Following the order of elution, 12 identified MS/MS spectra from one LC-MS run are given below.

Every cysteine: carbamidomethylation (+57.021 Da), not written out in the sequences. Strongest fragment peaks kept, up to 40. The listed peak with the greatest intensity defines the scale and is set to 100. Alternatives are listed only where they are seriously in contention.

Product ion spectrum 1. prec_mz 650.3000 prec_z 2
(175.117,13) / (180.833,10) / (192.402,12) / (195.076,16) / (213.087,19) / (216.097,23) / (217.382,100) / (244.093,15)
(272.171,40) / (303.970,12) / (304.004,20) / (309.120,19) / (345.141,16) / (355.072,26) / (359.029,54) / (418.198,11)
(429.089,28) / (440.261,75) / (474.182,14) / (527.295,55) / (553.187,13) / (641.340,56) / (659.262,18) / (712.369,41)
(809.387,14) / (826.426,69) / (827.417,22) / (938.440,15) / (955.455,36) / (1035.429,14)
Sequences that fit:
1) (+42.01)-STNENANSPAPR - firm
Chemical formula: C51H82N18O22 | Matched intensity: 59% | Bond coverage: 8 of 11 | Protein: Importin subunit alpha (KPNA2, Q3SYV6) | Observed mass: 1298.585 Da
Annotated peaks:
(175.117,13) <y1> / (180.833,10) <?> / (192.402,12) <?> / (195.076,16) <?> / (213.087,19) <b2-H2O> / (216.097,23) <internal TN> / (217.382,100) <?> / (244.093,15) <internal NE>
(272.171,40) <y2> / (303.970,12) <?> / (304.004,20) <?> / (309.120,19) <?> / (345.141,16) <b3> / (355.072,26) <?> / (359.029,54) <?> / (418.198,11) <?>
(429.089,28) <?> / (440.261,75) <y4> / (474.182,14) <b4> / (527.295,55) <y5> / (553.187,13) <?> / (641.340,56) <y6> / (659.262,18) <b6> / (712.369,41) <y7>
(809.387,14) <y8-NH3> / (826.426,69) <y8> / (827.417,22) <?> / (938.440,15) <y9-NH3> / (955.455,36) <y9> / (1035.429,14) <?>

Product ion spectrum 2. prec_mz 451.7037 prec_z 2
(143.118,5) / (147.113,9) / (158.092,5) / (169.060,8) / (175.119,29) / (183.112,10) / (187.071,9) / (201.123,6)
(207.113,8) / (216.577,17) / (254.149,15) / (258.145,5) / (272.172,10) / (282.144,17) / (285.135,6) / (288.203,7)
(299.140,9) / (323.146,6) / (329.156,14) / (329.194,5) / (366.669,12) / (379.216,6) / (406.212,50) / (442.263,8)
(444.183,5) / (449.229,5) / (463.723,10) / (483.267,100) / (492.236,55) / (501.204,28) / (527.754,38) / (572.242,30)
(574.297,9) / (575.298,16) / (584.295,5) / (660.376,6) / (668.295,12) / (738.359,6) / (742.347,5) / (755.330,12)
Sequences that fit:
1) FSSENYR - good
Chemical formula: C39H55N11O14 | Matched intensity: 11% | Bond coverage: 3 of 6 | Protein: RNA demethylase ALKBH5 (ALKBH5, E1BH29) | Observed mass: 901.393 Da
Annotated peaks:
(143.118,5) <?> / (147.113,9) <?> / (158.092,5) <y1-NH3> / (169.060,8) <?> / (175.119,29) <y1> / (183.112,10) <?> / (187.071,9) <?> / (201.123,6) <?>
(207.113,8) <a2> / (216.577,17) <?> / (254.149,15) <?> / (258.145,5) <?> / (272.172,10) <?> / (282.144,17) <?> / (285.135,6) <?> / (288.203,7) <?>
(299.140,9) <?> / (323.146,6) <?> / (329.156,14) <?> / (329.194,5) <?> / (366.669,12) <?> / (379.216,6) <?> / (406.212,50) <?> / (442.263,8) <?>
(444.183,5) <?> / (449.229,5) <?> / (463.723,10) <?> / (483.267,100) <?> / (492.236,55) <?> / (501.204,28) <?> / (527.754,38) <?> / (572.242,30) <?>
(574.297,9) <?> / (575.298,16) <?> / (584.295,5) <?> / (660.376,6) <?> / (668.295,12) <y5> / (738.359,6) <?> / (742.347,5) <?> / (755.330,12) <y6>

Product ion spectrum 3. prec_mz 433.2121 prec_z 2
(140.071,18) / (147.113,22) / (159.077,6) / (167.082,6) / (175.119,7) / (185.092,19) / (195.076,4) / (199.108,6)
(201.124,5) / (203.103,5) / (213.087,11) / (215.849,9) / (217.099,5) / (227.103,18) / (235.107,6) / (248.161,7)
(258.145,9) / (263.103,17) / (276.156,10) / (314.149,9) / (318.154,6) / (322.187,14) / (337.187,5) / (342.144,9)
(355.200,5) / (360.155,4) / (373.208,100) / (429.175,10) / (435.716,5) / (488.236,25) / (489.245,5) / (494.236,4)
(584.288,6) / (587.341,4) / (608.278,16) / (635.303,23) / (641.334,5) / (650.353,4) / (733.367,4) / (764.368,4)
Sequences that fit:
1) TGVNGDFR - good
Chemical formula: C36H56N12O13 | Matched intensity: 13% | Bond coverage: 6 of 7 | Protein: Ribosyldihydronicotinamide dehydrogenase [quinone] (NQO2, Q3SZT2) | Observed mass: 864.410 Da
Annotated peaks:
(140.071,18) <?> / (147.113,22) <?> / (159.077,6) <b2> / (167.082,6) <?> / (175.119,7) <y1> / (185.092,19) <?> / (195.076,4) <?> / (199.108,6) <?>
(201.124,5) <?> / (203.103,5) <?> / (213.087,11) <?> / (215.849,9) <?> / (217.099,5) <?> / (227.103,18) <?> / (235.107,6) <?> / (248.161,7) <?>
(258.145,9) <b3> / (263.103,17) <?> / (276.156,10) <?> / (314.149,9) <?> / (318.154,6) <?> / (322.187,14) <y2> / (337.187,5) <?> / (342.144,9) <?>
(355.200,5) <?> / (360.155,4) <?> / (373.208,100) <?> / (429.175,10) <?> / (435.716,5) <?> / (488.236,25) <?> / (489.245,5) <?> / (494.236,4) <y4>
(584.288,6) <?> / (587.341,4) <?> / (608.278,16) <y5> / (635.303,23) <?> / (641.334,5) <?> / (650.353,4) <?> / (733.367,4) <?> / (764.368,4) <y7>

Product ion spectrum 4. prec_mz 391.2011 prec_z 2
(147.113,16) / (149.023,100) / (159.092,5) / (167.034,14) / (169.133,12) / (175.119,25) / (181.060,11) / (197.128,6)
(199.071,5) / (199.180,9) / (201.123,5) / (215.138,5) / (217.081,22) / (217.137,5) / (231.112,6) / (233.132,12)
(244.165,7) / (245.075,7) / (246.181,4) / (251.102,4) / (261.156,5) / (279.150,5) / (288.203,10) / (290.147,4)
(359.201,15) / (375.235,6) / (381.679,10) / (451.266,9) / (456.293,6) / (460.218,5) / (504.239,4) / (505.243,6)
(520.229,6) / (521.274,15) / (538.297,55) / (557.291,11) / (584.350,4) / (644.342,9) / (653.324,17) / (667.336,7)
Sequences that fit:
1) M(+15.99)ISGMVK - good
Chemical formula: C32H60N8O10S2 | Matched intensity: 15% | Bond coverage: 3 of 6 | Observed mass: 780.388 Da
Annotated peaks:
(147.113,16) <y1> / (149.023,100) <?> / (159.092,5) <?> / (167.034,14) <?> / (169.133,12) <?> / (175.119,25) <?> / (181.060,11) <?> / (197.128,6) <b2-CH4SO>
(199.071,5) <?> / (199.180,9) <?> / (201.123,5) <?> / (215.138,5) <?> / (217.081,22) <?> / (217.137,5) <?> / (231.112,6) <?> / (233.132,12) <a2>
(244.165,7) <?> / (245.075,7) <?> / (246.181,4) <y2> / (251.102,4) <?> / (261.156,5) <?> / (279.150,5) <?> / (288.203,10) <?> / (290.147,4) <?>
(359.201,15) <precursor-CH4SO++> / (375.235,6) <?> / (381.679,10) <?> / (451.266,9) <?> / (456.293,6) <?> / (460.218,5) <?> / (504.239,4) <y5-NH3> / (505.243,6) <?>
(520.229,6) <?> / (521.274,15) <y5> / (538.297,55) <?> / (557.291,11) <?> / (584.350,4) <?> / (644.342,9) <?> / (653.324,17) <?> / (667.336,7) <?>

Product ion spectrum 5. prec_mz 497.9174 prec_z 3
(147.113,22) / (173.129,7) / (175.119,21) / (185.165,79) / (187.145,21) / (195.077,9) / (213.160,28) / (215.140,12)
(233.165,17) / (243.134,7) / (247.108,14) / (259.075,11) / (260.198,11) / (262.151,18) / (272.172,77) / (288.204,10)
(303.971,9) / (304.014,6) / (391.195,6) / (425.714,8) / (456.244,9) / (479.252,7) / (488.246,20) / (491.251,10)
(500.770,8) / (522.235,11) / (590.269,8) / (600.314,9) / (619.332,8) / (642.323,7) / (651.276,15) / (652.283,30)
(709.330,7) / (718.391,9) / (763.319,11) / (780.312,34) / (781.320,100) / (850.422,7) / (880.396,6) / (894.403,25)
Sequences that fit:
1) FILHHSDPASDPR - good
Chemical formula: C66H98N20O20 | Matched intensity: 19% | Bond coverage: 3 of 12 | Protein: Thioredoxin domain-containing protein 11 (TXNDC11, A4FUW8) | Observed mass: 1490.730 Da
Annotated peaks:
(147.113,22) <?> / (173.129,7) <?> / (175.119,21) <y1> / (185.165,79) <?> / (187.145,21) <?> / (195.077,9) <?> / (213.160,28) <?> / (215.140,12) <?>
(233.165,17) <a2> / (243.134,7) <?> / (247.108,14) <?> / (259.075,11) <?> / (260.198,11) <?> / (262.151,18) <?> / (272.172,77) <y2> / (288.204,10) <?>
(303.971,9) <?> / (304.014,6) <?> / (391.195,6) <?> / (425.714,8) <b7++> / (456.244,9) <?> / (479.252,7) <?> / (488.246,20) <?> / (491.251,10) <?>
(500.770,8) <?> / (522.235,11) <?> / (590.269,8) <?> / (600.314,9) <?> / (619.332,8) <?> / (642.323,7) <y6> / (651.276,15) <?> / (652.283,30) <?>
(709.330,7) <?> / (718.391,9) <?> / (763.319,11) <?> / (780.312,34) <?> / (781.320,100) <?> / (850.422,7) <b7> / (880.396,6) <?> / (894.403,25) <?>

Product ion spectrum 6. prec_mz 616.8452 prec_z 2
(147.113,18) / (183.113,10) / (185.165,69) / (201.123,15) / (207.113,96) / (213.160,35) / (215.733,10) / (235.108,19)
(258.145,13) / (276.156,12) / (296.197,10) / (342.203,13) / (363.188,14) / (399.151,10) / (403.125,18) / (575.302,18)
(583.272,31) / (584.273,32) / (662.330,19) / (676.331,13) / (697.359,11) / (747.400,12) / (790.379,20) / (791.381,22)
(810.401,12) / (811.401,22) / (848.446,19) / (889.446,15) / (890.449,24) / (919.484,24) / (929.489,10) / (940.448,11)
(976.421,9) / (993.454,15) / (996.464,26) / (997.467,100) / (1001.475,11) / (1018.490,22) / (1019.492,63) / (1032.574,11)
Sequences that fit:
1) VTIATGQVAGTSK - good
Chemical formula: C52H93N15O19 | Matched intensity: 13% | Bond coverage: 5 of 12 | Protein: EMAP like 1 (EML1, A0AAA9U1F9) | Observed mass: 1231.676 Da
Annotated peaks:
(147.113,18) <y1> / (183.113,10) <b2-H2O> / (185.165,69) <?> / (201.123,15) <b2> / (207.113,96) <?> / (213.160,35) <?> / (215.733,10) <?> / (235.108,19) <?>
(258.145,13) <?> / (276.156,12) <?> / (296.197,10) <b3-H2O> / (342.203,13) <?> / (363.188,14) <?> / (399.151,10) <?> / (403.125,18) <?> / (575.302,18) <?>
(583.272,31) <?> / (584.273,32) <?> / (662.330,19) <?> / (676.331,13) <?> / (697.359,11) <?> / (747.400,12) <y8> / (790.379,20) <?> / (791.381,22) <?>
(810.401,12) <?> / (811.401,22) <?> / (848.446,19) <y9> / (889.446,15) <?> / (890.449,24) <?> / (919.484,24) <y10> / (929.489,10) <?> / (940.448,11) <?>
(976.421,9) <?> / (993.454,15) <?> / (996.464,26) <?> / (997.467,100) <?> / (1001.475,11) <?> / (1018.490,22) <?> / (1019.492,63) <?> / (1032.574,11) <y11>

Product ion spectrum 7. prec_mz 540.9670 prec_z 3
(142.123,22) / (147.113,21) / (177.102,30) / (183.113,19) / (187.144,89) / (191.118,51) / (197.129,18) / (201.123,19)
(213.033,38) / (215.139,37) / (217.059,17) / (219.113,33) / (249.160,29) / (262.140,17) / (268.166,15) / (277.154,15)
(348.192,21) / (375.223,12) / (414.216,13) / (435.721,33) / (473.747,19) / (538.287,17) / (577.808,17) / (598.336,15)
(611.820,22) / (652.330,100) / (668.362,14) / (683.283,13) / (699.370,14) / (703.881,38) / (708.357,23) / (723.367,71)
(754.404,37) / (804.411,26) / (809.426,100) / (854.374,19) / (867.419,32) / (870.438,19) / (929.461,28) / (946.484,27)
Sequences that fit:
1) ITAIYIHPATHQQK - firm
Chemical formula: C74H117N21O20 | Matched intensity: 45% | Bond coverage: 7 of 13 | Protein: Fatty acid synthase (FASN, Q71SP7) | Observed mass: 1619.879 Da
Annotated peaks:
(142.123,22) <?> / (147.113,21) <y1> / (177.102,30) <?> / (183.113,19) <?> / (187.144,89) <a2> / (191.118,51) <?> / (197.129,18) <b2-H2O> / (201.123,19) <?>
(213.033,38) <?> / (215.139,37) <b2> / (217.059,17) <?> / (219.113,33) <?> / (249.160,29) <internal IY-CO> / (262.140,17) <?> / (268.166,15) <b3-H2O> / (277.154,15) <internal IY>
(348.192,21) <internal AIY> / (375.223,12) <?> / (414.216,13) <internal YIH> / (435.721,33) <?> / (473.747,19) <y8++> / (538.287,17) <?> / (577.808,17) <?> / (598.336,15) <?>
(611.820,22) <y10++> / (652.330,100) <?> / (668.362,14) <y11++> / (683.283,13) <?> / (699.370,14) <?> / (703.881,38) <y12++> / (708.357,23) <?> / (723.367,71) <?>
(754.404,37) <y13++> / (804.411,26) <?> / (809.426,100) <y7> / (854.374,19) <?> / (867.419,32) <?> / (870.438,19) <?> / (929.461,28) <y8-NH3> / (946.484,27) <y8>

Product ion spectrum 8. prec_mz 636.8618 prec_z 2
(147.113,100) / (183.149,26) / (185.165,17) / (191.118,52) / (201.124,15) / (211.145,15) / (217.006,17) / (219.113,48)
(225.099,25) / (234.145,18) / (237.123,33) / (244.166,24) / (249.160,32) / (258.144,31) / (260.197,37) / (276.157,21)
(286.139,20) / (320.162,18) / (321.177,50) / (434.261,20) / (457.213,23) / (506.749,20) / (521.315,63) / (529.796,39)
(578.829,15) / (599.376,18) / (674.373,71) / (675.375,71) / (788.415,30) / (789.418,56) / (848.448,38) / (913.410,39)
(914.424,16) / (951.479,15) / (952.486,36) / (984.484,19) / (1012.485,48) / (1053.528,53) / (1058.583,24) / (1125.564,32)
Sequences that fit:
1) ITPLSLQTQGSK - good
Chemical formula: C55H97N15O19 | Matched intensity: 16% | Bond coverage: 4 of 11 | Protein: Protein 4.1 (EPB41L2, A0A3Q1LWK1) | Observed mass: 1271.709 Da
Annotated peaks:
(147.113,100) <y1> / (183.149,26) <?> / (185.165,17) <?> / (191.118,52) <?> / (201.124,15) <?> / (211.145,15) <?> / (217.006,17) <?> / (219.113,48) <?>
(225.099,25) <?> / (234.145,18) <y2> / (237.123,33) <?> / (244.166,24) <?> / (249.160,32) <?> / (258.144,31) <?> / (260.197,37) <?> / (276.157,21) <?>
(286.139,20) <?> / (320.162,18) <?> / (321.177,50) <?> / (434.261,20) <?> / (457.213,23) <?> / (506.749,20) <?> / (521.315,63) <?> / (529.796,39) <y10++>
(578.829,15) <?> / (599.376,18) <?> / (674.373,71) <?> / (675.375,71) <?> / (788.415,30) <?> / (789.418,56) <?> / (848.448,38) <y8> / (913.410,39) <?>
(914.424,16) <?> / (951.479,15) <?> / (952.486,36) <?> / (984.484,19) <?> / (1012.485,48) <?> / (1053.528,53) <?> / (1058.583,24) <y10> / (1125.564,32) <?>

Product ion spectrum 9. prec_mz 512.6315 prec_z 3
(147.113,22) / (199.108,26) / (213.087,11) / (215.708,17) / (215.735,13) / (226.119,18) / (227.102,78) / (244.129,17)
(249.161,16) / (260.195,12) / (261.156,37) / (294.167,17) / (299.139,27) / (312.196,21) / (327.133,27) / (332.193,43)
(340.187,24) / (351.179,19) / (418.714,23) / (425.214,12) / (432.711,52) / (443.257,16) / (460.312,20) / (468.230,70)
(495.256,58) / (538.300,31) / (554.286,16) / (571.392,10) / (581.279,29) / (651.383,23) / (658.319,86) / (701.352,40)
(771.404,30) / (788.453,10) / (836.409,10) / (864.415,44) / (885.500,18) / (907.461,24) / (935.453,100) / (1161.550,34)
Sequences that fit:
1) SSLHLIPDNVSLLK - good
Chemical formula: C69H118N18O21 | Matched intensity: 14% | Bond coverage: 7 of 13 | Protein: NFATC2-interacting protein (NFATC2IP, F6QF17) | Observed mass: 1534.873 Da
Annotated peaks:
(147.113,22) <y1> / (199.108,26) <?> / (213.087,11) <?> / (215.708,17) <?> / (215.735,13) <?> / (226.119,18) <?> / (227.102,78) <?> / (244.129,17) <?>
(249.161,16) <?> / (260.195,12) <y2> / (261.156,37) <?> / (294.167,17) <?> / (299.139,27) <?> / (312.196,21) <?> / (327.133,27) <?> / (332.193,43) <?>
(340.187,24) <?> / (351.179,19) <?> / (418.714,23) <?> / (425.214,12) <b4> / (432.711,52) <?> / (443.257,16) <y8++> / (460.312,20) <y4> / (468.230,70) <?>
(495.256,58) <?> / (538.300,31) <b5> / (554.286,16) <?> / (571.392,10) <?> / (581.279,29) <?> / (651.383,23) <b6> / (658.319,86) <?> / (701.352,40) <?>
(771.404,30) <?> / (788.453,10) <y7> / (836.409,10) <?> / (864.415,44) <?> / (885.500,18) <y8> / (907.461,24) <?> / (935.453,100) <?> / (1161.550,34) <?>
Looks chimeric with: RHPYFYAPELLYYANK, 4+, precursor 512.01. Ions: y2 261.156, b2 294.167, y3 332.193, y4 495.256, b4 554.286, y5 658.319, b5 701.352, y6 771.404, b6 864.415, b7 935.453, b9 1161.550

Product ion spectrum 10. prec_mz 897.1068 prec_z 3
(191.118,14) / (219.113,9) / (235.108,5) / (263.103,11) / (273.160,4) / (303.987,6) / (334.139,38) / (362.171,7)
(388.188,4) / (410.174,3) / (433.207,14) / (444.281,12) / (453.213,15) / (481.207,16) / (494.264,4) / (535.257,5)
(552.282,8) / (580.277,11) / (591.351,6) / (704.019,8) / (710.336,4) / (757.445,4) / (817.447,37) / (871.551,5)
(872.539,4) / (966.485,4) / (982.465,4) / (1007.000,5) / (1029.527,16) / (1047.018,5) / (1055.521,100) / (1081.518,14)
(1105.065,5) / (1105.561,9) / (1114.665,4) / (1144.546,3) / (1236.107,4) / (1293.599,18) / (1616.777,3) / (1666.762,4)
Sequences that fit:
1) AFDFVPPEAVSEQKDPDPEFPTVK - good
Chemical formula: C124H181N27O40 | Matched intensity: 77% | Bond coverage: 11 of 23 | Protein: PGM2 protein (PGM2, A6QQ11) | Observed mass: 2688.299 Da
Annotated peaks:
(191.118,14) <a2> / (219.113,9) <b2> / (235.108,5) <internal FD-CO> / (263.103,11) <internal FD> / (273.160,4) <?> / (303.987,6) <?> / (334.139,38) <b3> / (362.171,7) <internal DFV>
(388.188,4) <?> / (410.174,3) <internal FDF> / (433.207,14) <?> / (444.281,12) <y4> / (453.213,15) <a4> / (481.207,16) <b4> / (494.264,4) <internal PPEAV> / (535.257,5) <?>
(552.282,8) <a5> / (580.277,11) <b5> / (591.351,6) <y5> / (704.019,8) <?> / (710.336,4) <?> / (757.445,4) <?> / (817.447,37) <y7> / (871.551,5) <?>
(872.539,4) <?> / (966.485,4) <?> / (982.465,4) <?> / (1007.000,5) <y18++> / (1029.527,16) <y9> / (1047.018,5) <y19-NH3++> / (1055.521,100) <y19++> / (1081.518,14) <?>
(1105.065,5) <y20++> / (1105.561,9) <y20++ iso1> / (1114.665,4) <?> / (1144.546,3) <y10> / (1236.107,4) <y22++> / (1293.599,18) <?> / (1616.777,3) <y14> / (1666.762,4) <?>

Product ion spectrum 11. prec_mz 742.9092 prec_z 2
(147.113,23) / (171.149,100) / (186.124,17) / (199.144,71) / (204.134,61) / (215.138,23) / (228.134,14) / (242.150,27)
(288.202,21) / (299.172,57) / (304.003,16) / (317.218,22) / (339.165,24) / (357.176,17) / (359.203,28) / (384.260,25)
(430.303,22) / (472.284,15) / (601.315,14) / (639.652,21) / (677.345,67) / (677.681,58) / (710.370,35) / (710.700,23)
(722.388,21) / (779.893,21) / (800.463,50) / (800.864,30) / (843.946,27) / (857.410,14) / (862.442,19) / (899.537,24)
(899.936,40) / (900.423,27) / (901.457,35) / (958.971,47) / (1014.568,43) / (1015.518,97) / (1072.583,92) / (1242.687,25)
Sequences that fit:
1) ELNLDVSIQLPSR selected as M+1 - good
Chemical formula: C64H110N18O22 | Matched intensity: 16% | Bond coverage: 6 of 12 | Observed mass: 1483.804 Da (M+1 peak)
Annotated peaks:
(147.113,23) <?> / (171.149,100) <?> / (186.124,17) <?> / (199.144,71) <?> / (204.134,61) <?> / (215.138,23) <a2> / (228.134,14) <?> / (242.150,27) <?>
(288.202,21) <?> / (299.172,57) <?> / (304.003,16) <?> / (317.218,22) <?> / (339.165,24) <b3-H2O> / (357.176,17) <b3> / (359.203,28) <y3> / (384.260,25) <?>
(430.303,22) <?> / (472.284,15) <y4> / (601.315,14) <?> / (639.652,21) <?> / (677.345,67) <?> / (677.681,58) <?> / (710.370,35) <?> / (710.700,23) <?>
(722.388,21) <?> / (779.893,21) <?> / (800.463,50) <y7> / (800.864,30) <?> / (843.946,27) <?> / (857.410,14) <?> / (862.442,19) <?> / (899.537,24) <y8>
(899.936,40) <?> / (900.423,27) <?> / (901.457,35) <?> / (958.971,47) <?> / (1014.568,43) <y9> / (1015.518,97) <?> / (1072.583,92) <?> / (1242.687,25) <?>

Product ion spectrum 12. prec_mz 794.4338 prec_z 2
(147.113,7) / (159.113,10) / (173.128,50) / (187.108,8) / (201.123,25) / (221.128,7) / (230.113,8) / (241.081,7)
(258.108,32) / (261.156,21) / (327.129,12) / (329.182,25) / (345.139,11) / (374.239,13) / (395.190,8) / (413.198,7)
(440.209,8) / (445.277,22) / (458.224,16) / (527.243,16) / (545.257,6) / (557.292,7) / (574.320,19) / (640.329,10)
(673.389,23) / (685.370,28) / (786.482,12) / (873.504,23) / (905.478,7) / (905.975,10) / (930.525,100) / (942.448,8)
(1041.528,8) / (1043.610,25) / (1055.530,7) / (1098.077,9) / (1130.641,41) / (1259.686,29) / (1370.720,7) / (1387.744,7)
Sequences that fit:
1) SIQESIGSIVEALNK - firm
Chemical formula: C68H118N18O25 | Matched intensity: 85% | Bond coverage: 12 of 14 | Observed mass: 1586.853 Da
Annotated peaks:
(147.113,7) <y1> / (159.113,10) <?> / (173.128,50) <a2> / (187.108,8) <?> / (201.123,25) <b2> / (221.128,7) <?> / (230.113,8) <internal QE-CO> / (241.081,7) <?>
(258.108,32) <internal QE> / (261.156,21) <y2> / (327.129,12) <internal QES-H2O> / (329.182,25) <b3> / (345.139,11) <internal QES> / (374.239,13) <y3> / (395.190,8) <?> / (413.198,7) <?>
(440.209,8) <b4-H2O> / (445.277,22) <y4> / (458.224,16) <b4> / (527.243,16) <b5-H2O> / (545.257,6) <b5> / (557.292,7) <y5-NH3> / (574.320,19) <y5> / (640.329,10) <b6-H2O>
(673.389,23) <y6> / (685.370,28) <y13-H2O++> / (786.482,12) <?> / (873.504,23) <y8> / (905.478,7) <?> / (905.975,10) <?> / (930.525,100) <y9> / (942.448,8) <?>
(1041.528,8) <?> / (1043.610,25) <y10> / (1055.530,7) <?> / (1098.077,9) <?> / (1130.641,41) <y11> / (1259.686,29) <y12> / (1370.720,7) <y13-NH3> / (1387.744,7) <y13>

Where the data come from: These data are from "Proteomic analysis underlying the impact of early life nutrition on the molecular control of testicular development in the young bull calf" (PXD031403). This sample is of Bos taurus origin. Experimental condition: material: testes parenchyma. Digestion protease: trypsin. For these measurements the instrument was Q Exactive and fragmentation was done by HCD.